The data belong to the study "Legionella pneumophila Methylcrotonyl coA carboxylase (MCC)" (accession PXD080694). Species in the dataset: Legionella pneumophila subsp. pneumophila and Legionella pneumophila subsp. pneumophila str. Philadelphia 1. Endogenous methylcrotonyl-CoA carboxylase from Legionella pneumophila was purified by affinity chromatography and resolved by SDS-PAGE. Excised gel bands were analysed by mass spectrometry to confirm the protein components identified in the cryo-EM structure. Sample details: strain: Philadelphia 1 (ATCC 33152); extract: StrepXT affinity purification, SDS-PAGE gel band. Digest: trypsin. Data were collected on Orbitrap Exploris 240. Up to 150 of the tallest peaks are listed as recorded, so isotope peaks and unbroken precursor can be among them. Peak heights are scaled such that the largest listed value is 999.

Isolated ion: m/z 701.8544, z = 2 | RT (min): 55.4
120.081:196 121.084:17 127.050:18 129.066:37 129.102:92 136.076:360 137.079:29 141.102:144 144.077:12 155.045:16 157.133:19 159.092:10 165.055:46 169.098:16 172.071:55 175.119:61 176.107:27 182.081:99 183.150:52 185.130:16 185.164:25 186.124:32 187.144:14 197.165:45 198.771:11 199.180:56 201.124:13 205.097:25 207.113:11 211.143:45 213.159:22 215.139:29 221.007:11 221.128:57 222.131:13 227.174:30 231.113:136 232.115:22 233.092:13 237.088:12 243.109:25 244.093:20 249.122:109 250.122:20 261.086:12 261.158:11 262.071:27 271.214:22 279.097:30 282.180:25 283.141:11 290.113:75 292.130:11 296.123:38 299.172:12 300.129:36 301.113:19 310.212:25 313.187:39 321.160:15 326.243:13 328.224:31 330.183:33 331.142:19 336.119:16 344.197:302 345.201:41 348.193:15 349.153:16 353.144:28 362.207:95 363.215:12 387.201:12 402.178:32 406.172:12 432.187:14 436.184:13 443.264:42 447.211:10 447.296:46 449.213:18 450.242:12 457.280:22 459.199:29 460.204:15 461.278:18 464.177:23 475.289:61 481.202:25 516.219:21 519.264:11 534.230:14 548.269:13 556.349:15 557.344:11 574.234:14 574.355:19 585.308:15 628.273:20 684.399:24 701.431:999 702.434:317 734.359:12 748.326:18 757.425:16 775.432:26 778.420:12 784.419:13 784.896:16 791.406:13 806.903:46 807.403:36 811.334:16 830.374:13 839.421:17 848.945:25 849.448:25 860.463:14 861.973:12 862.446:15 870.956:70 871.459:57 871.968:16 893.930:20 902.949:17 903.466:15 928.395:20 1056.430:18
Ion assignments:
182.08,y1 +Y
296.12,y2 +N
353.14,y3 +G
481.20,y5 +GA
628.27,y6 +F
249.12,b2 +FT
362.21,b3 +I
475.29,b4 +I
574.36,b5 +V
775.43,b8 +GGS
279.10,y2-NH3
336.12,y3-NH3
406.17,y4-H2O
464.18,y5-NH3
811.33,y9-H2O
231.11,b2-H2O
344.20,b3-H2O
457.28,b4-H2O
556.35,b5-H2O
757.43,b8-H2O
221.13,a2
447.30,a4
129.07,internal GA
144.08,internal GN-CO
172.07,internal GN
185.16,internal IV-CO
187.14,internal TI-CO
199.18,internal II-CO
205.10,internal FG
213.16,internal IV
215.14,internal TI
227.17,internal II
243.11,internal AGN
292.13,internal GSF
300.13,internal GAGN
310.21,internal TII-H2O
326.24,internal IIV
328.22,internal TII
120.08,imm. F
136.08,imm. Y
121.08,imm. F M+1
137.08,imm. Y M+1
222.13,a2 M+1
232.12,b2-H2O M+1
345.20,b3-H2O M+1
Proposed sequence: FTIIVGGSFGAGNY
Probability: 0.99
Mods: none | Chemical formula: C66H95N15O19 | Calculated monoisotopic mass: 1401.6929 Da | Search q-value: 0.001 | Organism: Legionella pneumophila | Precursor neutral mass: 1401.694 Da | Cleavage: one end was not made by the enzyme